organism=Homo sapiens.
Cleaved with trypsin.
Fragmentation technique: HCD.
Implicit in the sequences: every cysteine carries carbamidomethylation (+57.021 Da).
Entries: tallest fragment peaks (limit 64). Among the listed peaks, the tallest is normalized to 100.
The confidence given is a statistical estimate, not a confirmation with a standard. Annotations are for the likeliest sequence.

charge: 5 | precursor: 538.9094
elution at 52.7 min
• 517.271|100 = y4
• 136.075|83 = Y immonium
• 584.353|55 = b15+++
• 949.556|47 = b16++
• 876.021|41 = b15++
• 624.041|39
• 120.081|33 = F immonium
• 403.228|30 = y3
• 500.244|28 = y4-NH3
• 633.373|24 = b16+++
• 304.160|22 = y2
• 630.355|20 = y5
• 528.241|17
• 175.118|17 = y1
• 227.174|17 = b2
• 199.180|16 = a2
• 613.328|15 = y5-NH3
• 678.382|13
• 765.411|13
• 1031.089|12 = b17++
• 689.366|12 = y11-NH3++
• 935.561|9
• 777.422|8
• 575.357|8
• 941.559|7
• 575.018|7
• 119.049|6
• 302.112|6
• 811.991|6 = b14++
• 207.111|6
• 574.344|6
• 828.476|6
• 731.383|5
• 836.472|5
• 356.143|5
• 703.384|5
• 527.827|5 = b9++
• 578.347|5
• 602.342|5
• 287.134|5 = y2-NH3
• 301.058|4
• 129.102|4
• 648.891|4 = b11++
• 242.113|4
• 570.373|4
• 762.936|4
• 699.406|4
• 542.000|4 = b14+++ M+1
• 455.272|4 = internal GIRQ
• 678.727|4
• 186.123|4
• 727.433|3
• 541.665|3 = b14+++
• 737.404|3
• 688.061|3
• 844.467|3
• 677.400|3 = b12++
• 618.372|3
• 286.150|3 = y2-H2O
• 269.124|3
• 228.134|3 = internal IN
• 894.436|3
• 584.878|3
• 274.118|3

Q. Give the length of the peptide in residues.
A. Peptide length = 22 residues.

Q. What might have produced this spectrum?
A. ILVKKEELTLEGIRQFYINVER
Confidence in the match: 0.99
Competing matches: none

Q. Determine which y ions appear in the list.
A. y1, y2, y3, y4 and y5.

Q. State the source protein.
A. Eukaryotic initiation factor 4A-I (EIF4A1, P60842), residues 234 to 255.

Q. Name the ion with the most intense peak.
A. The peak at m/z 517.271 comes from y4, that is, the last 4 residues (NVER), charge 1+.